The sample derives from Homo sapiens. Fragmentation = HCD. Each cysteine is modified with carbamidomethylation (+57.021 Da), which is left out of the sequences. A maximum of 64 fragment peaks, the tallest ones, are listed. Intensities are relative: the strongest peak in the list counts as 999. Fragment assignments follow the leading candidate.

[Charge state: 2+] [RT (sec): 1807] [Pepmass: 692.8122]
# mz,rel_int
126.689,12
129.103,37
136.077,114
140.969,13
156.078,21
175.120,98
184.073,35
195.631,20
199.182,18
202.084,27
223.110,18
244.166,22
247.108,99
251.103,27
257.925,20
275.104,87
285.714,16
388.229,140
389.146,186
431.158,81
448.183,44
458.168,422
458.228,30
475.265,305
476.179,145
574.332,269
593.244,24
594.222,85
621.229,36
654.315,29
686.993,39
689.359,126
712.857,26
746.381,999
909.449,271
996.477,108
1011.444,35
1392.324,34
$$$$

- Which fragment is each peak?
  y1 at 175.120; y4 at 388.229; y5 at 475.265; y6 at 574.332; y7 at 689.359; y8 at 746.381; y9 at 909.449; y10 at 996.477; b2 at 275.104; b3 at 389.146; b4 at 476.179; b4-H2O at 458.168; b5-H2O at 621.229; a2 at 247.108; a4 at 448.183; internal-NS-H2O at 184.073; internal-NS at 202.084; internal-SY-CO at 223.110; internal-SY at 251.103; immonium Y at 136.077

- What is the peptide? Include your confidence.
  [-17.0265]-QYNSYGDVSGGVR - secure, 99%

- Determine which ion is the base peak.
  m/z 746.381 is due to y8, that is, the last 8 residues (GDVSGGVR), charge 1+.

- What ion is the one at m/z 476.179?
  It is b4 at m/z 476.179: the first 4 residues (QYNS), charge 1+.